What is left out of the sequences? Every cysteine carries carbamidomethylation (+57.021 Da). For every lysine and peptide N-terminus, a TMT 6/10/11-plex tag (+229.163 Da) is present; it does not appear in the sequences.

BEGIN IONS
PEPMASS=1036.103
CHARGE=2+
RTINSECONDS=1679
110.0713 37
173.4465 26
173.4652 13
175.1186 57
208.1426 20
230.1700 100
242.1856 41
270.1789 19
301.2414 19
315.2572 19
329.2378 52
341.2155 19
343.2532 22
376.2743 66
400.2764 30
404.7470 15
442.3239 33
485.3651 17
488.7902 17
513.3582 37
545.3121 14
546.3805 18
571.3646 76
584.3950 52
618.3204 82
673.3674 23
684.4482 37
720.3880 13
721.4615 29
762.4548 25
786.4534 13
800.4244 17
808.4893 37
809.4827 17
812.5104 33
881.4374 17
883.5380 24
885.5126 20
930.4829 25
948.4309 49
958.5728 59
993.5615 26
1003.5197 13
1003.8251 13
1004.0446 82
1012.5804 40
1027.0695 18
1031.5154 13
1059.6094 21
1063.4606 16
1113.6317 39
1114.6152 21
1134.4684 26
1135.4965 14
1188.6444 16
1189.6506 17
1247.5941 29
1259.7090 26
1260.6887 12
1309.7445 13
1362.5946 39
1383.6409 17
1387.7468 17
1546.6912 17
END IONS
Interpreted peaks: whole tag = 230.1700, b(3) = 571.3646, y(1) = 376.2743, y(7) = 958.5728, b(1) = 329.2378, b(7) = 1012.5804, b(8) = 1113.6317, b(4) = 684.4482, b(2) = 442.3239, b(5) = 812.5104, y(10) = 1259.7090, y(5) = 762.4548, b(6) = 883.5380, y(8) = 1059.6094, a(1) = 301.2414, y(3) = 546.3805, y(11) = 1387.7468, y(9) 13C = 1189.6506, y(9) = 1188.6444, b(10) = 1309.7445
Peptide: VIEIQAETPVSEAVK
Confidence: confident, 99%
Modified residues: only the fixed ones
Formula: C87[13C]8H161N19[15N]2O29
Calculated monoisotopic mass: 2070.1978 Da
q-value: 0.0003
Order taken from the database: P9-V10, S11-E12, A13-V14

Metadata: Sample origin: Arabidopsis thaliana. Recorded for this sample: material: seedling. Digested with trypsin. Spectra were recorded on Q Exactive using HCD fragmentation.